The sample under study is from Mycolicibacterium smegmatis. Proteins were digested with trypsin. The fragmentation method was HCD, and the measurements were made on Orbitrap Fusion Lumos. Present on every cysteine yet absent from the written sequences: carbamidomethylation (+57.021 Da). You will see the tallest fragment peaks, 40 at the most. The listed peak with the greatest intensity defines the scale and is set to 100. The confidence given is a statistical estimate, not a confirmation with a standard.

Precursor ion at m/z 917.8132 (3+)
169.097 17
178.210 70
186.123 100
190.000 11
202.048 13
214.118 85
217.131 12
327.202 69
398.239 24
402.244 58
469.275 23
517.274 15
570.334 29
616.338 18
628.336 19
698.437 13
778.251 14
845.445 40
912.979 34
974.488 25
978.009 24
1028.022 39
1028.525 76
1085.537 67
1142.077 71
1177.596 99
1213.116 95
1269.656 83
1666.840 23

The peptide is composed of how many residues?
Residues: 25.

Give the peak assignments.
internal PA at 169.097, a2 at 186.123, b2 at 214.118, b3 at 327.202, b4 at 398.239, y3 at 402.244, b5 at 469.275, y4 at 517.274, y5 at 616.338, y11^2 at 628.336, y7 at 845.445, y16^2 at 912.979, y8 at 974.488, y18^2 at 1028.022, y18^2 iso1 at 1028.525, y19^2 at 1085.537, y20^2 at 1142.077, y21^2 at 1177.596, y22^2 at 1213.116, y23^2 at 1269.656

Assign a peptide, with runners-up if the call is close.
{"NVLAALDTERPQSTPALETQVDLNR": "almost certain"}

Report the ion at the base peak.
The peak at m/z 186.123 belongs to a2, i.e. the first 2 residues (NV), charge 1+, minus CO.

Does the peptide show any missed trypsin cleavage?
Missed cleavages: none.

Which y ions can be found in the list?
y3, y4, y5, y7, y8, y11, y16, y18, y19, y20, y21, y22 and y23.